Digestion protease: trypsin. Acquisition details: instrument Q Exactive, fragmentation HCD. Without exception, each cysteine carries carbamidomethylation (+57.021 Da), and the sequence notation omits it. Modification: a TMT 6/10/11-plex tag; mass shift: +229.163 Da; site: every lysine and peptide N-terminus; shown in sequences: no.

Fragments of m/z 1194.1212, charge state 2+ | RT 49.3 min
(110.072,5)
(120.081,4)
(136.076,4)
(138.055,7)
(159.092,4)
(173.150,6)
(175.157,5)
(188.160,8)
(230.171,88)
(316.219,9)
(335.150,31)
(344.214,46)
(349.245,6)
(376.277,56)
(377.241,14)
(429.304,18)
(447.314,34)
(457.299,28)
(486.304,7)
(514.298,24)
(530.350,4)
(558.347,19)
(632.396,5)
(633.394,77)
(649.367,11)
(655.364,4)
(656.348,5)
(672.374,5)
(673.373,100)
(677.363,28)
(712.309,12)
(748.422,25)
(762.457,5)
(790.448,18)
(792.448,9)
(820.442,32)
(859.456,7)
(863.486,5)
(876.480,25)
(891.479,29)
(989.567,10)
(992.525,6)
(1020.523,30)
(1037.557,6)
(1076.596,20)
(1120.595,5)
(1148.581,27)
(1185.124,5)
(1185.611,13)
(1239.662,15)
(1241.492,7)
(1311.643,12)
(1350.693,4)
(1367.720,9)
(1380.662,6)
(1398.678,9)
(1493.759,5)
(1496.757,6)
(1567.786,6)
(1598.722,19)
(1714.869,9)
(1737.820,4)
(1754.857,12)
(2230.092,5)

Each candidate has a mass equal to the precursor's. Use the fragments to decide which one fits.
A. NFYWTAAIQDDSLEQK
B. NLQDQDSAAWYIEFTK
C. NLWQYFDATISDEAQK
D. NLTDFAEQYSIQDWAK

NLTDFAEQYSIQDWAK, candidate D. Matches (b and y ions) = 3 for A, 3 for B, 4 for C and 23 for D.

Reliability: very high, 99%
Explained peaks:
120.081: F immonium
136.076: Y immonium
159.092: W immonium
230.171: whole tag
316.219: a(1)+
344.214: b(1)+
376.277: y(1)+
429.304: a(2)+
447.314: y(2)+
457.299: b(2)+
530.350: a(3)+
558.347: b(3)+
633.394: y(3)+
655.364: b(4)-H2O+
656.348: b(4)-NH3+
673.373: b(4)+
748.422: y(4)+
792.448: a(5)+
820.442: b(5)+
859.456: y(5)-NH3+
863.486: a(6)+
876.480: y(5)+
891.479: b(6)+
989.567: y(6)+
992.525: a(7)+
1020.523: b(7)+
1076.596: y(7)+
1148.581: b(8)+
1185.124: parent-H2O++
1185.611: parent-NH3++
1239.662: y(8)+
1311.643: b(9)+
1350.693: y(9)-NH3+
1367.720: y(9)+
1380.662: b(10)-H2O+
1398.678: b(10)+
1493.759: b(11)-H2O+
1496.757: y(10)+
1567.786: y(11)+
1714.869: y(12)+
1737.820: b(13)-NH3+
1754.857: b(13)+